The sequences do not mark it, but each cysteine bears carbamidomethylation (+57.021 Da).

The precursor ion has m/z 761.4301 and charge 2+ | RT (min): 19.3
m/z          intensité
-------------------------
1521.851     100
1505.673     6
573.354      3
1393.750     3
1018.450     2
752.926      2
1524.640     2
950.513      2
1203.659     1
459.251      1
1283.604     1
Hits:
1) KKSDITGSISSVTAK, probability 0.90
Modified residues: none; Formula: C64H116N18O24; Monoisotopic mass: 1520.8410 Da; Precursor error: +3.1 ppm; Bonds covered: 4 of 14; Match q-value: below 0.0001; Species: Flavobacterium johnsoniae; Observed mass: 1520.846 Da; Residues the ladder does not order: K2-D4, T6-V12, T13-K15
Fragment annotation: 950.513 -> y10 | 1393.750 -> y14 | 459.251 -> b4 | 1203.659 -> b12 | 752.926 -> parent-NH3++ | 1521.851 -> parent

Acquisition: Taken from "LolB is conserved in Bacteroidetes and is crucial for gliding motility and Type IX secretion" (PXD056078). The sample originates from Flavobacterium johnsoniae. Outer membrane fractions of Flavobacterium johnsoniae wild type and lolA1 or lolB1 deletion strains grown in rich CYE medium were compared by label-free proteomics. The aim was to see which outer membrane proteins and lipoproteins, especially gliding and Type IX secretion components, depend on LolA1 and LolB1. The peptides come from proteins digested with trypsin. Spectra were acquired on timsTOF Pro.